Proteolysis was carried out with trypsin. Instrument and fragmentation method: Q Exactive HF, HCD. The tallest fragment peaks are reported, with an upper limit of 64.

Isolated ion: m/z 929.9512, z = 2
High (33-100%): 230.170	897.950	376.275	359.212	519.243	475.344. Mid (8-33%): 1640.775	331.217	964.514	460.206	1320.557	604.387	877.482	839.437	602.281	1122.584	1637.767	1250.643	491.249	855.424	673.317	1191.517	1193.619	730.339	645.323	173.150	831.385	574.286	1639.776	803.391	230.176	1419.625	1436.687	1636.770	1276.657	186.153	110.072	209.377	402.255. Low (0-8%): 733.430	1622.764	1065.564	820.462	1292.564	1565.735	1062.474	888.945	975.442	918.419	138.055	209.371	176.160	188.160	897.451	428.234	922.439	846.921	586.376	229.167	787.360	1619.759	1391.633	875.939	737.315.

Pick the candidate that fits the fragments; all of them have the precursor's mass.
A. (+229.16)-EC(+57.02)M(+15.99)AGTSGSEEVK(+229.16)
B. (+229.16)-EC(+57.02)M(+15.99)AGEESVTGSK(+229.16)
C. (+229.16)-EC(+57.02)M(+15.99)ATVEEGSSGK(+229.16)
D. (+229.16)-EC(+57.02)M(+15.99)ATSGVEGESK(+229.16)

The answer is A.

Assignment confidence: confident, 99%
Fragment assignments: 230.170 (whole tag), 897.950 (p-CH4SO++), 376.275 (y1), 359.212 (b1), 519.243 (b2), 475.344 (y2), 331.217 (a1), 964.514 (y7), 1320.557 (b11-CH4SO), 604.387 (y3), 877.482 (y6), 602.281 (b3-CH4SO), 1122.584 (y9), 491.249 (a2), 673.317 (b4-CH4SO), 1191.517 (b10-CH4SO), 1193.619 (y10), 730.339 (b5-CH4SO), 831.385 (b6-CH4SO), 1419.625 (b12-CH4SO), 1436.687 (y12-CH4SO), 1276.657 (y11-CH4SO), 733.430 (y4), 1065.564 (y8), 820.462 (y5), 1062.474 (b9-CH4SO), 975.442 (b8-CH4SO), 918.419 (b7-CH4SO), 586.376 (y3-H2O), 737.315 (b4)